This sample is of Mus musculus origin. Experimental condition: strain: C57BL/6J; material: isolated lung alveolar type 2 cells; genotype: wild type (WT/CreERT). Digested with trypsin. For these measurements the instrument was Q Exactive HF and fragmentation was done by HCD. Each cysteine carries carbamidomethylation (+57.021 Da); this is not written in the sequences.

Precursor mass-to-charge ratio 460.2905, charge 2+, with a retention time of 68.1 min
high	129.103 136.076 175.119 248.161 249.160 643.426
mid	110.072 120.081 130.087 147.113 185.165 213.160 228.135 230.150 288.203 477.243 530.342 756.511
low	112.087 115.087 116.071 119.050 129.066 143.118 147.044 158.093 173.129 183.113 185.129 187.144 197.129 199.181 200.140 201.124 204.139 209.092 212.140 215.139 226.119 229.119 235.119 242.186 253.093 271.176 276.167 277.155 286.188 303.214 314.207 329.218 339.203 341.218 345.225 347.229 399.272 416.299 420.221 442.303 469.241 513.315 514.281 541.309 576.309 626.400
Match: YIINLKR, secure
Modifications: none; Chemical formula: C43H74N12O10; Calculated monoisotopic mass: 918.5651 Da; Precursor mass error: +1.5 ppm; Share of listed intensity explained: 52%; Cleavages seen: 6 of 6; Neutral mass: 918.566 Da
Fragment annotation:
mz,ion
175.119,y1
303.214,y2
416.299,y3
530.342,y4
643.426,y5
756.511,y6
277.155,b2
158.093,y1-NH3
286.188,y2-NH3
399.272,y3-NH3
513.315,y4-NH3
626.400,y5-NH3
249.160,a2
200.140,IN-CO internal
228.135,IN internal
242.186,LK internal
341.218,IIN internal
112.087,R-NH3 immonium
136.076,Y immonium